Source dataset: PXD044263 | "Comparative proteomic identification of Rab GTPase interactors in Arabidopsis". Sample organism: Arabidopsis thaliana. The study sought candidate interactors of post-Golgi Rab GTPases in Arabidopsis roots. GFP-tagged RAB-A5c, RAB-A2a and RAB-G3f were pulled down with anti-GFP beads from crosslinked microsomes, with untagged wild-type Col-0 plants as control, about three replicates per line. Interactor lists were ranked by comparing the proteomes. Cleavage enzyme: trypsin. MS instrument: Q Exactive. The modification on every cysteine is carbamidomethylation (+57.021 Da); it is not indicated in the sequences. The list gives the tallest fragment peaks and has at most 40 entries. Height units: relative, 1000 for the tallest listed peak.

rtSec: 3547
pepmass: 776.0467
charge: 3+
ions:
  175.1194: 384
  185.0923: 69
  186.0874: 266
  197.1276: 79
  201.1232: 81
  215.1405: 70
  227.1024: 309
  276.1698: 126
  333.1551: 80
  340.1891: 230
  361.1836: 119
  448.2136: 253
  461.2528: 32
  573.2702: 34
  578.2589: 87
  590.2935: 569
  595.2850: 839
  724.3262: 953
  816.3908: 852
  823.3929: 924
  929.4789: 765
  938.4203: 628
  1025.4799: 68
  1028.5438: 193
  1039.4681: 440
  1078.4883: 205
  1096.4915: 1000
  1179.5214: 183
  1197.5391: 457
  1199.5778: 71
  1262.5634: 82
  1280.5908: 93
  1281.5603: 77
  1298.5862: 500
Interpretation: ANFKEPEIVTTGTDVEFSGER - 0.99
Chemical formula: C101H156N26O37
Calculated monoisotopic mass: 2325.1125 Da
Precursor error: +2.5 ppm
Intensity explained: 96%
Bonds covered: 17 of 20
Stretches of unproven order: A1-N2, P6-E7, G19-E20
Interpreted peaks: y1 = 175.1194; y3 = 361.1836; y4 = 448.2136; y5 = 595.2850; y6 = 724.3262; y7 = 823.3929; y8 = 938.4203; y9 = 1039.4681; y10 = 1096.4915; y11 = 1197.5391; y12 = 1298.5862; b2 = 186.0874; b3 = 333.1551; b4 = 461.2528; b5 = 590.2935; b7 = 816.3908; b8 = 929.4789; b9 = 1028.5438; y5-NH3 = 578.2589; y10-H2O = 1078.4883; y11-H2O = 1179.5214; y12-H2O = 1280.5908; y12-NH3 = 1281.5603; b5-NH3 = 573.2702; VT internal = 201.1232; EP internal = 227.1024; FK internal = 276.1698; PEI internal = 340.1891